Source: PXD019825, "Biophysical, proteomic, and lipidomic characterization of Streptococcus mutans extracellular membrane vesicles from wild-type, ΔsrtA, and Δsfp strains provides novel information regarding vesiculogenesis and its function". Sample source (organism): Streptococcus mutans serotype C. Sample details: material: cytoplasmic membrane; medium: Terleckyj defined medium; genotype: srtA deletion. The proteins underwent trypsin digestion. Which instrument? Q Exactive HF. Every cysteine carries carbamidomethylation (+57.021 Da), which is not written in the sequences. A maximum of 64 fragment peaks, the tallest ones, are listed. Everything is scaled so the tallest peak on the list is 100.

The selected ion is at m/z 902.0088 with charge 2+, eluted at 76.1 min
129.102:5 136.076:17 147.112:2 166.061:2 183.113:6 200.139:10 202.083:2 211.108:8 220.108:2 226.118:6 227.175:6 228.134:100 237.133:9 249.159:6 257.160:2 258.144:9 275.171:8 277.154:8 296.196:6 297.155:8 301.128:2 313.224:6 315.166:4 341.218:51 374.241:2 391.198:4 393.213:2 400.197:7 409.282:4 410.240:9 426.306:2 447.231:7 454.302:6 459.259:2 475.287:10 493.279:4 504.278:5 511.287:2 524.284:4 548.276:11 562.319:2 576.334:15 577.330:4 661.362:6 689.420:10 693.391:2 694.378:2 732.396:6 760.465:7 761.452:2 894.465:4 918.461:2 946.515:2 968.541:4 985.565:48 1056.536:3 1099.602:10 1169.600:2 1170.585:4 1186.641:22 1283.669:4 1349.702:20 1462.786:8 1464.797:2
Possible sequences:
- INILYSNPQALTTVQK [90%]
Modified residues: none | Elemental formula: C81H135N21O25 | Error: +5.1 ppm | Intensity explained: 77% | Cleavages seen: 12 of 15 | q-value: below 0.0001 | From protein: ABC transporter permease (IGS65_003030, A0AAX1K451) | Protein positions: 12-27
Peaks accounted for:
| m/z | ion |
|---|---|
| 129.102 | y1-H2O |
| 136.076 | Y immonium |
| 147.112 | y1 |
| 200.139 | a2 |
| 202.083 | int. SN |
| 211.108 | b2-NH3 |
| 226.118 | int. PQ |
| 227.175 | int. IL |
| 228.134 | b2 |
| 249.159 | int. LY-CO |
| 257.160 | y2-H2O |
| 258.144 | y2-NH3 |
| 275.171 | y2 |
| 277.154 | int. LY |
| 297.155 | int. PQA |
| 313.224 | a3 |
| 341.218 | b3 |
| 374.241 | y3 |
| 410.240 | int. PQAL |
| 426.306 | a4 |
| 454.302 | b4 |
| 475.287 | y4 |
| 504.278 | int. NILY |
| 511.287 | int. PQALT |
| 576.334 | y5 |
| 689.420 | y6 |
| 968.541 | y9-NH3 |
| 985.565 | y9 |
| 1099.602 | y10 |
| 1186.641 | y11 |
| 1349.702 | y12 |
| 1462.786 | y13 |
Probably co-isolated: VHYYHADSGELQVNRFEADKDGNWYYLDSNGEALTGSQR/5 at m/z 901.82, with b2 237.133, b3 400.197, y4 447.231, y5 548.276, y6 661.362, y7 732.396, y9 918.461